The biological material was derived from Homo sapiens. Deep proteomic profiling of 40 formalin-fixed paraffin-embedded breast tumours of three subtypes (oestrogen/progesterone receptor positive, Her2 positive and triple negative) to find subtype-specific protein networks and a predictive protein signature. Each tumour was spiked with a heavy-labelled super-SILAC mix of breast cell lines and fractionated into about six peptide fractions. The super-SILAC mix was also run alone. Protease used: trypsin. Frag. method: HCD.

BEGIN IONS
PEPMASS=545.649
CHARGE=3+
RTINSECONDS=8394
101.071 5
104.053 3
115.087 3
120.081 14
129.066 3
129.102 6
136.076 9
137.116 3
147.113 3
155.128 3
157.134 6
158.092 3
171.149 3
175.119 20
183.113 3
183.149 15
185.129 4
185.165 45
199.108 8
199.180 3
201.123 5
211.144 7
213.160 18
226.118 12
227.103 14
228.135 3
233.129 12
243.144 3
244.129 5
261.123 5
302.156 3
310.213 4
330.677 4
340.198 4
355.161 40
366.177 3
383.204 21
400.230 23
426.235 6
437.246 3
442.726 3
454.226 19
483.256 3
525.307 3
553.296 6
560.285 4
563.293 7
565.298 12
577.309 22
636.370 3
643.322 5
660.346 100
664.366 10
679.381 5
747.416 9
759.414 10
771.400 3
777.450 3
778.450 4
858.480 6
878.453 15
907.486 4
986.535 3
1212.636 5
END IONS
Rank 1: VLPIPQ(deam)QVVPYPQR
Est. probability: 80%
Other contenders: VLPIPQQ(deam)VVPYPQR [20%]
Positional isomers that this scan does not fully resolve.
From protein: Beta-casein (CSN2, P05814) | Precursor neutral mass: 1633.925 Da
Matched peaks, assuming the first: 101.071 -> immonium Q, 136.076 -> immonium Y, 158.092 -> y1-NH3, 175.119 -> y1, 183.149 -> internal LP-CO, 185.165 -> a2, 199.108 -> internal PQ(deam)-CO, 211.144 -> internal LP, 213.160 -> b2, 226.118 -> internal PQ, 227.103 -> internal PQ(deam), 228.135 -> internal QV, 233.129 -> internal PY-CO, 261.123 -> internal PY, 310.213 -> b3, 330.677 -> y5++, 355.161 -> internal PQ(deam)Q, 383.204 -> y3-NH3, 400.230 -> y3, 454.226 -> internal PQ(deam)QV, 553.296 -> internal PQ(deam)QVV, 563.293 -> y4, 565.298 -> internal PIPQ(deam)Q, 643.322 -> y5-NH3, 660.346 -> y5, 664.366 -> internal PIPQ(deam)QV, 759.414 -> y6, 777.450 -> b7, 858.480 -> y7, 986.535 -> y8, 1212.636 -> y10